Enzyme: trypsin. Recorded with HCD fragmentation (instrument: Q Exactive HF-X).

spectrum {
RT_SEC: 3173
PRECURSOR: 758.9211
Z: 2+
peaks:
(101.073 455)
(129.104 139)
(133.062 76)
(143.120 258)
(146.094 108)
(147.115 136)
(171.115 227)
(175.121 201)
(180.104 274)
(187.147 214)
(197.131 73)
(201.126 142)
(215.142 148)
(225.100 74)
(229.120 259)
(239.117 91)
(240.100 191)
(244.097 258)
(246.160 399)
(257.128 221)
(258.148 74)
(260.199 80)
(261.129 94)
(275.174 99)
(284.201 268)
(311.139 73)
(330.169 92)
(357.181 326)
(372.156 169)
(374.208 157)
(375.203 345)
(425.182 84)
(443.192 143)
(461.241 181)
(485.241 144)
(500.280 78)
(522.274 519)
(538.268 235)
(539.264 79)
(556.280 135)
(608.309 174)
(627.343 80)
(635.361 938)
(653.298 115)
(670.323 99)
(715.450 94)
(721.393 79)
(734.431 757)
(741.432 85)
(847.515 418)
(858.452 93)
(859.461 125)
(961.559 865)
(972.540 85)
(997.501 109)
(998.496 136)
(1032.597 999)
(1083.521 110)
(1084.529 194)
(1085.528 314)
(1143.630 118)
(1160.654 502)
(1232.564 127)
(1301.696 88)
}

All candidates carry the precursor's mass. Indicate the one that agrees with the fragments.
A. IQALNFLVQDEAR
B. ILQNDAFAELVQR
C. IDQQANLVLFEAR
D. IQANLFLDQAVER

Option C.

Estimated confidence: 99%
What each peak is:
mz,ion
101.073,imm Q
175.121,y1
201.126,a2
229.120,b2
244.097,int. DQ
246.160,y2
257.128,int. QQ
357.181,b3
372.156,int. DQQ
375.203,y3
443.192,int. DQQA
485.241,b4
522.274,y4
538.268,b5-H2O
556.280,b5
635.361,y5
653.298,b6-NH3
670.323,b6
734.431,y6
847.515,y7
961.559,y8
1032.597,y9
1143.630,y10-NH3
1160.654,y10